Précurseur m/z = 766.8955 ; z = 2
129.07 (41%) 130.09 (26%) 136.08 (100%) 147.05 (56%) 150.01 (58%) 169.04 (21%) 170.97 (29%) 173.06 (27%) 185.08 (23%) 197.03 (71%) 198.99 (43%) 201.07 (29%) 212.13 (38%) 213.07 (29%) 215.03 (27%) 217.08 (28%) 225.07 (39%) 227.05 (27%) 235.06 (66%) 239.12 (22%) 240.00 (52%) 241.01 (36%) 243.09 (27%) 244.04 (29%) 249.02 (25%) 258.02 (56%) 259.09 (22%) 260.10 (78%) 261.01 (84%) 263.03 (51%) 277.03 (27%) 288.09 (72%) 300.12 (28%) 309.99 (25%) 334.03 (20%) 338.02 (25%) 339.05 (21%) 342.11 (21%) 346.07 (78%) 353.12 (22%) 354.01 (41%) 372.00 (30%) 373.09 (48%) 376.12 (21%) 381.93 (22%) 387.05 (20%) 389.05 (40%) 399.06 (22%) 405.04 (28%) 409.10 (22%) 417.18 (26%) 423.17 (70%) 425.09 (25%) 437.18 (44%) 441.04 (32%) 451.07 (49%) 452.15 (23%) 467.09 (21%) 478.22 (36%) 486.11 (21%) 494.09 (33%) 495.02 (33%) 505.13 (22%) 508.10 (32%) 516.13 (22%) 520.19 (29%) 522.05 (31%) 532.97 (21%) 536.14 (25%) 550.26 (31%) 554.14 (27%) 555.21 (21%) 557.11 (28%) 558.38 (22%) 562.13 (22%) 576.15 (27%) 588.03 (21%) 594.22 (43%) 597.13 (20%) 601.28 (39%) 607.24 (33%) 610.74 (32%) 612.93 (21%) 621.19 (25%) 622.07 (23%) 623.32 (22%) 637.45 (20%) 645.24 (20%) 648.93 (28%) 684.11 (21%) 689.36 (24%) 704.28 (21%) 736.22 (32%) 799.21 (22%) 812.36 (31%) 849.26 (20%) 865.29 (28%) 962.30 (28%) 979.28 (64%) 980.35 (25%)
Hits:
- (-17.03)-QIESLNEELAYLK (prob. 99%)
Elemental formula: C69H109N15O24
Theoretical neutral mass: 1531.7770 Da
Cleavages seen: 11 of 12
Precursor neutral mass: 1531.776 Da
Residues the ladder does not order: Q1-I2
Marked peaks: 147.05 y1, 260.10 y2, 423.17 y3, 494.09 y4, 607.24 y5, 736.22 y6, 865.29 y7, 979.28 y8, 225.07 b2, 354.01 b3, 441.04 b4, 554.14 b5, 129.07 y1-H2O, 243.09 y2-NH3, 536.14 b5-H2O, 197.03 a2, 136.08 Imm-Y, 980.35 y8 isotope

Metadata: Taxonomy: Mus musculus. Acquisition was done on Orbitrap Fusion Lumos. Low-resolution MS/MS; allow 0.5 m/z on fragment masses.